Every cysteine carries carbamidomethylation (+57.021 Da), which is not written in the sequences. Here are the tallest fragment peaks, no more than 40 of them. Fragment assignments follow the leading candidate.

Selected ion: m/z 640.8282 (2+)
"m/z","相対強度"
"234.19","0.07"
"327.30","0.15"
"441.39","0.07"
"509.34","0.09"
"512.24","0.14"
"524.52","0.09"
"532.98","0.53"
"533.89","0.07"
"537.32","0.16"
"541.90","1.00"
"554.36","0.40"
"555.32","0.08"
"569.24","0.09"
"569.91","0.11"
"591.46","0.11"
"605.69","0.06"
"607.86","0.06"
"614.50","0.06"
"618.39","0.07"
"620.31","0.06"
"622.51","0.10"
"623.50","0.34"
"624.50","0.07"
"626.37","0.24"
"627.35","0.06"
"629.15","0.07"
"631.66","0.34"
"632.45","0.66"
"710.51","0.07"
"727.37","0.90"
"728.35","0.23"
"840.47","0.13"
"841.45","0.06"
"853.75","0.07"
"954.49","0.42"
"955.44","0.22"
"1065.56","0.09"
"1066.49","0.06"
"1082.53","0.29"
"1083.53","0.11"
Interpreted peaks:
- y2 +SK, 234.19
- y4 +DY, 512.24
- y5 +N, 626.37
- y6 +T, 727.37
- y7 +L, 840.47
- y8 +N, 954.49
- y9 +Q, 1082.53
- y9^2, 541.90
- y10^2 +V, 591.46
- b3 +VVQ, 327.30
- b4 +N, 441.39
- b5 +L, 554.36
- y9-NH3, 1065.56
- y9-H2O^2, 532.98
- b5-NH3, 537.32
- precursor-H2O^2, 631.66
- b5 M+1, 555.32
- y5 M+1, 627.35
- y6 M+1, 728.35
- y7 M+1, 841.45
- y8 M+1, 955.44
- y9-NH3 M+1, 1066.49
- y9 M+1, 1083.53
Top candidate: VVQNLTNDYSK
Reliability: 0.99
Theoretical neutral mass: 1279.6408 Da
Precursor mass error: +0.8 ppm
Intensity explained: 73%
Neutral mass: 1279.642 Da

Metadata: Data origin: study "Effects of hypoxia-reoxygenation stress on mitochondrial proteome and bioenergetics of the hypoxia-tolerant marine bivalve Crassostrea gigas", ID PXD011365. The sample is from Magallana gigas. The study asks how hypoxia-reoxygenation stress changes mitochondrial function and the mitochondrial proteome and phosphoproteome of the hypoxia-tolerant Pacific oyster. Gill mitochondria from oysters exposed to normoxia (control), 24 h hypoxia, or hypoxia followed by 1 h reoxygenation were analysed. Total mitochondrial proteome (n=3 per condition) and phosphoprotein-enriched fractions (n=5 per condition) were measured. Proteolysis was carried out with trypsin. Fragment masses are of low resolution, good to about 0.5 m/z.